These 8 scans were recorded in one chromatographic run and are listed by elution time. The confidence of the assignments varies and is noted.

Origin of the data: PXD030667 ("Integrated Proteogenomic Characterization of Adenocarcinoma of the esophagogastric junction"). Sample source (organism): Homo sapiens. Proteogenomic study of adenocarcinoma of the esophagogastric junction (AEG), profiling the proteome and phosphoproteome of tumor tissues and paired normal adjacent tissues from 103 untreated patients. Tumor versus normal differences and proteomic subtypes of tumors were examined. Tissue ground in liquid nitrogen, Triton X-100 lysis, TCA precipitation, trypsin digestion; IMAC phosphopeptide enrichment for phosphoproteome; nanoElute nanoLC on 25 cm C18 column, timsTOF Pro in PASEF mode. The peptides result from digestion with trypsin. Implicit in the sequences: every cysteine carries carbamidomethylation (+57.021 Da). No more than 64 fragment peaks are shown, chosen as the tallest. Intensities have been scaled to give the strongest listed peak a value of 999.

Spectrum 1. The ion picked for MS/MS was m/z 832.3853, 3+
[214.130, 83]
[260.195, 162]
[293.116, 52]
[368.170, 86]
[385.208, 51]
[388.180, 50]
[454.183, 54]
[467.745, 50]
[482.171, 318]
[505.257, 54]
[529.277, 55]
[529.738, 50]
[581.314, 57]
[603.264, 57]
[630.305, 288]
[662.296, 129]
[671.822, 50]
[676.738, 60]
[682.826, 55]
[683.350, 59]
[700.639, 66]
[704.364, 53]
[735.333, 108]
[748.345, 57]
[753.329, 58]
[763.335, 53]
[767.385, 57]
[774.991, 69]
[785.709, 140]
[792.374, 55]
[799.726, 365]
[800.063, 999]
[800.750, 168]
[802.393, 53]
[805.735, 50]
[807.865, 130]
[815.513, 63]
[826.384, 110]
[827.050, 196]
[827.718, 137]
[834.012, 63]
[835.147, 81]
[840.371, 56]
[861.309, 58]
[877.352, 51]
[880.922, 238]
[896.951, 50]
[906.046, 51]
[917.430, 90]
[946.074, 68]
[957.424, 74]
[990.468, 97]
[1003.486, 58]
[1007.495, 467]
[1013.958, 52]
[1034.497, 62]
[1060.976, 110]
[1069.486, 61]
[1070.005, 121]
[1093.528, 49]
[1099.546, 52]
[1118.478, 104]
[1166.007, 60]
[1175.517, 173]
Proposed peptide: RGTS(ph)PRPPEGGLGYSQLGDDDLK
Confidence in the match: 90%
Molecular formula: C102H164N31O40P | Precursor mass error: -6.0 ppm | Neutral mass: 2494.134 Da
Peaks accounted for: 214.130 -> b2, 260.195 -> y2, 368.170 -> b6^2+, 454.183 -> a4, 482.171 -> b4, 529.738 -> b9^2+, 662.296 -> y6, 671.822 -> b13^2+, 704.364 -> b14-H3PO4^2+, 735.333 -> b6, 799.726 -> prec-H3PO4^3+, 800.063 -> prec-H3PO4^3+ M+1, 826.384 -> prec-H2O^3+, 880.922 -> y17^2+, 896.951 -> b18-H3PO4^2+, 917.430 -> b17^2+, 990.468 -> y9, 1007.495 -> y19^2+, 1060.976 -> b20^2+, 1069.486 -> b21-H3PO4^2+, 1118.478 -> b21^2+, 1166.007 -> b22-H2O^2+

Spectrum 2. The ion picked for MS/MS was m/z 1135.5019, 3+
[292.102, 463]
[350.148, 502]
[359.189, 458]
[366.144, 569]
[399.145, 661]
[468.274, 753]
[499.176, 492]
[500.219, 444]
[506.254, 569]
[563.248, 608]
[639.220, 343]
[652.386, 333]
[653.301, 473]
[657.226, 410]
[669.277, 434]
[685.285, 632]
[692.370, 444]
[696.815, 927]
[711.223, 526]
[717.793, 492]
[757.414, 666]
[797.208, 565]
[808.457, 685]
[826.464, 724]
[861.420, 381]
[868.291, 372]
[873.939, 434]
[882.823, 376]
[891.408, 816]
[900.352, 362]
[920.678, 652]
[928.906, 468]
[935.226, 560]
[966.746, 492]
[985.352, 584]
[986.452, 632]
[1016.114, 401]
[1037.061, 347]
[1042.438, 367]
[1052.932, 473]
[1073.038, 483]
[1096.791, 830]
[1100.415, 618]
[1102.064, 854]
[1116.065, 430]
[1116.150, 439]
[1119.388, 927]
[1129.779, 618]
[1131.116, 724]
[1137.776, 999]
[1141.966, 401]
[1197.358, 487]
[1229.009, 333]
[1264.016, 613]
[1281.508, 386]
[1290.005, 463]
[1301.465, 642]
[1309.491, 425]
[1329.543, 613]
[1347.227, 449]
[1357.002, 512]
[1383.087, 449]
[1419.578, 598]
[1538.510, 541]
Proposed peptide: TVGTPIASVPGSTNTGTVPGSEKDS(ph)DSM(ox)ETEEK
Confidence in the match: 20%
Other contenders: TVGTPIASVPGSTNTGTVPGSEKDSDS(ph)M(ox)ETEEK [20%]; TVGTPIASVPGSTNTGTVPGSEKDSDSM(ox)ET(ph)EEK [15%]; TVGTPIASVPGSTNTGTVPGS(ph)EKDSDSM(ox)ETEEK [5%]; something unlisted [40%]
These differ only in where the modification sits.
Neutral mass: 3403.484 Da
Peaks accounted for (best match): 359.189 -> b4, 506.254 -> y4, 808.457 -> b9-H2O, 826.464 -> b9, 882.823 -> y15^2+, 1052.932 -> y19-H2O^2+, 1281.508 -> y24-NH3^2+, 1290.005 -> y24^2+, 1383.087 -> y26^2+

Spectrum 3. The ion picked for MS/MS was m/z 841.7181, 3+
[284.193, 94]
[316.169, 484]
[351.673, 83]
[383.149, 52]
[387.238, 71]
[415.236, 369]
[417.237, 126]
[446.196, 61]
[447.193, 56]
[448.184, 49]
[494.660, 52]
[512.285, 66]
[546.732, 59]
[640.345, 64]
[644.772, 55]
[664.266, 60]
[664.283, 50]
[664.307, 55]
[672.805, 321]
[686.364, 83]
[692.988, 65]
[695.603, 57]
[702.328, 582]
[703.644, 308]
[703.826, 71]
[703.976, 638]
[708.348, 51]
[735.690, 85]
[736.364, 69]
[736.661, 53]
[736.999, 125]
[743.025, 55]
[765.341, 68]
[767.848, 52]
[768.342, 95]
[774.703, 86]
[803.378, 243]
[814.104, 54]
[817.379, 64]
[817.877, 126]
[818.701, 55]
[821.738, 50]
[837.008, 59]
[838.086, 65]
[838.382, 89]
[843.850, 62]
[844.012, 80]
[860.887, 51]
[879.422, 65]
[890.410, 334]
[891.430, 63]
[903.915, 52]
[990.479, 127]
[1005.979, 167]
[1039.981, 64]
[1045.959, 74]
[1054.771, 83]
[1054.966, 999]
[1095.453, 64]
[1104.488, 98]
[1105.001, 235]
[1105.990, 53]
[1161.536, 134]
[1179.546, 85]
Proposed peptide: AMIVPSS(ph)PSKTPEEVSTPAEEEK
Confidence in the match: 75%
Other contenders: AMIVPS(ph)SPSKTPEEVSTPAEEEK [10%]; something unlisted [15%]
These differ only in where the modification sits.
Neutral mass: 2522.132 Da
Peaks accounted for (best match): 316.169 -> b3, 351.673 -> y6^2+, 415.236 -> b4, 512.285 -> b5, 664.266 -> int(PSS(ph)PSK), 664.307 -> y12-NH3^2+, 672.805 -> y12^2+, 702.328 -> y6, 767.848 -> b14^2+, 803.378 -> y7, 817.379 -> b15^2+, 817.877 -> b15^2+ M+1, 860.887 -> b16^2+, 879.422 -> y16^2+, 890.410 -> y8, 1005.979 -> y19-H3PO4^2+, 1045.959 -> y19-H2O^2+, 1054.966 -> y19^2+, 1104.488 -> y20^2+, 1161.536 -> b11-H2O, 1179.546 -> b11

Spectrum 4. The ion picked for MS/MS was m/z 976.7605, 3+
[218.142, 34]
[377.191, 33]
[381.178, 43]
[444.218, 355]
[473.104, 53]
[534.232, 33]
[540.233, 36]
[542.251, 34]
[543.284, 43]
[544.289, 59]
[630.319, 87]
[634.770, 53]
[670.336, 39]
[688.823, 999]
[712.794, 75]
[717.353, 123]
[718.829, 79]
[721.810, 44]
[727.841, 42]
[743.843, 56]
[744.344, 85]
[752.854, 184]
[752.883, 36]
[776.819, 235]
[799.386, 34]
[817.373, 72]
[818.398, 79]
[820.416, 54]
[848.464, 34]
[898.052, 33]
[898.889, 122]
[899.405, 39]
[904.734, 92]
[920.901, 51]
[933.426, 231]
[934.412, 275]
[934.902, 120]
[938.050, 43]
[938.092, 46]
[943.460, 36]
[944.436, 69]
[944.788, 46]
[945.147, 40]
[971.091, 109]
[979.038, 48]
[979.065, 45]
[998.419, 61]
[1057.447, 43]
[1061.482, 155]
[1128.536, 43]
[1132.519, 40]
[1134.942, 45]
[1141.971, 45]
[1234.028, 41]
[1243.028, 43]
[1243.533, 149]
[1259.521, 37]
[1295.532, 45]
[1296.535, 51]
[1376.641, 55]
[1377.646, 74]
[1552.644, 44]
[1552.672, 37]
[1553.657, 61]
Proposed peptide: SEPVKEESS(ph)ELEQPFAQDTSSVGPDR
Confidence in the match: 50%
Other contenders: SEPVKEES(ph)SELEQPFAQDTSSVGPDR [45%]
These differ only in where the modification sits.
Neutral mass: 2927.260 Da
Peaks accounted for (best match): 444.218 -> y4, 543.284 -> y5, 630.319 -> y6, 670.336 -> b6, 688.823 -> y13^2+, 712.794 -> b12^2+, 717.353 -> y7, 727.841 -> b13-H3PO4^2+, 743.843 -> y14-H2O^2+, 744.344 -> y14-NH3^2+, 752.854 -> y14^2+, 776.819 -> b13^2+, 799.386 -> b7, 817.373 -> y15^2+, 818.398 -> y8, 898.889 -> b15^2+, 904.734 -> y24^3+, 933.426 -> y9, 934.412 -> b16^2+, 971.091 -> prec-NH3^3+, 998.419 -> b17^2+, 1061.482 -> y10, 1132.519 -> y11, 1234.028 -> b22-H2O^2+, 1243.028 -> b22^2+, 1295.532 -> b11, 1296.535 -> b11 M+1, 1376.641 -> y13, 1377.646 -> y13 M+1, 1552.644 -> b13, 1553.657 -> b13 M+1

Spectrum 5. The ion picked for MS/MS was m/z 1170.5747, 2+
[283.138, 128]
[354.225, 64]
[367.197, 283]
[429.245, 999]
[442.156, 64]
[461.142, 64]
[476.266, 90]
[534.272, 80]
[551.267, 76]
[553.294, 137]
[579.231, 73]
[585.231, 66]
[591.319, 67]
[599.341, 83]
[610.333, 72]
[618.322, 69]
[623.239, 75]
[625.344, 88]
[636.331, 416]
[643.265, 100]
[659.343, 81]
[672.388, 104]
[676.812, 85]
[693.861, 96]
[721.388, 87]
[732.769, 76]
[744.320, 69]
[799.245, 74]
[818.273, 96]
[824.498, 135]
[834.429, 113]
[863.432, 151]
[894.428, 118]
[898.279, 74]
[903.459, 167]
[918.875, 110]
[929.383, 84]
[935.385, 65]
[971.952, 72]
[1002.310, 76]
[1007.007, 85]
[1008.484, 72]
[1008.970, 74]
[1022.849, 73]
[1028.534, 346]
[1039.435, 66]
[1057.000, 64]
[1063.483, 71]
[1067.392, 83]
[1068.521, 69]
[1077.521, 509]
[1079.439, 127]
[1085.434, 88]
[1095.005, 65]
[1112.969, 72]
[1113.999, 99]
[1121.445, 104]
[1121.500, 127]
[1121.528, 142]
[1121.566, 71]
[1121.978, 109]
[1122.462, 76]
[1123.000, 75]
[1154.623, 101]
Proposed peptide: SVPPATPATPTS(ph)PATVDAAVPGAGK
Confidence in the match: 25%
Other contenders: SVPPATPAT(ph)PTSPATVDAAVPGAGK [15%]; SVPPATPATPTSPAT(ph)VDAAVPGAGK [10%]; something unlisted [50%]
These differ only in where the modification sits.
Neutral mass: 2339.135 Da
Peaks accounted for (best match): 283.138 -> int(PGAG), 367.197 -> int(PPAT), 429.245 -> y5, 553.294 -> b6, 599.341 -> y7, 721.388 -> b8, 894.428 -> y19^2+, 971.952 -> y21-NH3^2+, 1028.534 -> y23-H3PO4^2+, 1068.521 -> y23-H2O^2+, 1077.521 -> y23^2+, 1121.566 -> prec-H3PO4^2+

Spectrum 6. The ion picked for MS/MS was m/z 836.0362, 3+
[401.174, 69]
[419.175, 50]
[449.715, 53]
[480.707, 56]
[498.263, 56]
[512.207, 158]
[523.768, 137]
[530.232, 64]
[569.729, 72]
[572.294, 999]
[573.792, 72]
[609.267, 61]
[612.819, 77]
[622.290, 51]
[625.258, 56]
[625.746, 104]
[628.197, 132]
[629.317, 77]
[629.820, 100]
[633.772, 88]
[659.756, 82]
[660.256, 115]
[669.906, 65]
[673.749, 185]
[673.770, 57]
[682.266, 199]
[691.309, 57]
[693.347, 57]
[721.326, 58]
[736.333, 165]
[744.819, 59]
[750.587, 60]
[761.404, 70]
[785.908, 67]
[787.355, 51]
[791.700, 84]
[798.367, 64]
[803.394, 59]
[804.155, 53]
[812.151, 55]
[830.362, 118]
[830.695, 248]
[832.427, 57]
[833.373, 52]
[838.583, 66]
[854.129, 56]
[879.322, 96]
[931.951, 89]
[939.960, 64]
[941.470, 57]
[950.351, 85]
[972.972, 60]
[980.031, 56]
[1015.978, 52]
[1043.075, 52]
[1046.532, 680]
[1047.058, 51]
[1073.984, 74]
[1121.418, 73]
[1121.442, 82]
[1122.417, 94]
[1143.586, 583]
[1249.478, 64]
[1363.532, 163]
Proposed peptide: EPGY(ph)TPPGAGNQNPPGMYPVTGPK
Confidence in the match: 85%
Other contenders: EPGYT(ph)PPGAGNQNPPGMYPVTGPK [5%]
These differ only in where the modification sits.
Molecular formula: C108H161N28O37PS | Precursor mass error: -6.7 ppm | Neutral mass: 2505.087 Da
Peaks accounted for (best match): 523.768 -> y10^2+, 572.294 -> y11^2+, 628.197 -> b5, 629.317 -> y12^2+, 629.820 -> y12^2+ M+1, 693.347 -> y13^2+, 761.404 -> y7, 803.394 -> prec-H3PO4^3+, 830.362 -> prec-NH3^3+, 830.695 -> prec-NH3^3+ M+1, 879.322 -> b8, 939.960 -> y19^2+, 950.351 -> b9, 1046.532 -> y10, 1121.418 -> b11, 1122.417 -> b11 M+1, 1143.586 -> y11, 1249.478 -> b12, 1363.532 -> b13

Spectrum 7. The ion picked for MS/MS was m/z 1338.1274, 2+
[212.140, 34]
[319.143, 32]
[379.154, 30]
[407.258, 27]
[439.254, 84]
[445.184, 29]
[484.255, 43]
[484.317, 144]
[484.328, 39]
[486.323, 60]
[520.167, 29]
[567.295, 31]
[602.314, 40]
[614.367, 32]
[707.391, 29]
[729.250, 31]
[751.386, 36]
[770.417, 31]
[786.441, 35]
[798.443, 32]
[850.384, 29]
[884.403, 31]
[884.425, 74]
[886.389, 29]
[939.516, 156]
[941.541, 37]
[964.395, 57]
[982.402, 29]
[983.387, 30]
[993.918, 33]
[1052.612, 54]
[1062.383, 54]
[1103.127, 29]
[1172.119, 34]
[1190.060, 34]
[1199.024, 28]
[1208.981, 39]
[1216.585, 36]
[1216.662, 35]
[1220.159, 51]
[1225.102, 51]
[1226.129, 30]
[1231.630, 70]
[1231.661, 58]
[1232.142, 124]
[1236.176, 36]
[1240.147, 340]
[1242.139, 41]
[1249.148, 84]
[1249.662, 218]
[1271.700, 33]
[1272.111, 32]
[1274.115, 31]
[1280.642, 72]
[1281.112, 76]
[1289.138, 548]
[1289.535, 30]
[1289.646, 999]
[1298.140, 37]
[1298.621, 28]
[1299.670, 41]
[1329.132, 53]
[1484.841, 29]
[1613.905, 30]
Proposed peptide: RRGS(ph)S(ph)GSVDETLFALPAASEPVIR
Confidence in the match: 40%
Other contenders: RRGS(ph)SGS(ph)VDETLFALPAASEPVIR [35%]; RRGSS(ph)GS(ph)VDETLFALPAASEPVIR [10%]
These differ only in where the modification sits.
Neutral mass: 2674.240 Da
Peaks accounted for (best match): 439.254 -> b4-H3PO4, 484.328 -> y4, 798.443 -> y15-H2O^2+, 939.516 -> y9, 964.395 -> b9-H3PO4, 1052.612 -> y10, 1062.383 -> b9, 1289.138 -> prec-H3PO4^2+, 1289.646 -> prec-H3PO4^2+ M+1, 1329.132 -> prec-H2O^2+, 1484.841 -> y14, 1613.905 -> y15

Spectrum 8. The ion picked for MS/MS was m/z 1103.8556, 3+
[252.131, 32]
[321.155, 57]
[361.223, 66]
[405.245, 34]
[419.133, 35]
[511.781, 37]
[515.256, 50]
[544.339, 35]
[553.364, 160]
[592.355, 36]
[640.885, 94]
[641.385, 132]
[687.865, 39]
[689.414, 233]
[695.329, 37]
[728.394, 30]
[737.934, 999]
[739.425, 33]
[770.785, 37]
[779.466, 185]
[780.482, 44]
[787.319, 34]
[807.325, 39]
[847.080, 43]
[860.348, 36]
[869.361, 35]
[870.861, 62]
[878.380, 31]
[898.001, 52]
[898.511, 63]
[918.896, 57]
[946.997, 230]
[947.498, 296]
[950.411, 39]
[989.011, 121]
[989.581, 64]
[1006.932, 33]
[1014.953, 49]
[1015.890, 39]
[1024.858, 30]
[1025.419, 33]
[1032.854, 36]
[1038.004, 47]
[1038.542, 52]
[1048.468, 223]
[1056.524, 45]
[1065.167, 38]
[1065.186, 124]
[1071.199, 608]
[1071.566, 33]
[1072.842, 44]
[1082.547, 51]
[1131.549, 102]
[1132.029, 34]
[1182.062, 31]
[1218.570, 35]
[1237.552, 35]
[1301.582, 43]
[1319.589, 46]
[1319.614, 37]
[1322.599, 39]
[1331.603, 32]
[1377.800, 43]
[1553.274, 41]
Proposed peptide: YPLCSADAAVST(ph)TPPGS(ph)PPPPPPLPEPPVLK
Confidence in the match: 35%
Other contenders: YPLCSADAAVSTT(ph)PPGS(ph)PPPPPPLPEPPVLK [30%]; YPLCSADAAVS(ph)TTPPGS(ph)PPPPPPLPEPPVLK [25%]
These differ only in where the modification sits.
Neutral mass: 3308.545 Da
Peaks accounted for (best match): 252.131 -> int(PPG), 405.245 -> int(PPPL), 419.133 -> int(PPGS(ph)), 553.364 -> y5, 592.355 -> y11^2+, 640.885 -> y12^2+, 641.385 -> y12^2+ M+1, 689.414 -> y13^2+, 737.934 -> y14^2+, 779.466 -> y7, 807.325 -> b7, 860.348 -> b8-H2O, 878.380 -> b8, 898.001 -> y18-H3PO4^2+, 898.511 -> y18-H3PO4^2+ M+1, 946.997 -> y18^2+, 947.498 -> y18^2+ M+1, 989.011 -> y19-NH3^2+, 1048.468 -> b10, 1071.199 -> prec-H3PO4^3+, 1082.547 -> y21-H3PO4^2+, 1131.549 -> y21^2+, 1218.570 -> b12-H3PO4, 1319.589 -> b13-H3PO4, 1377.800 -> y13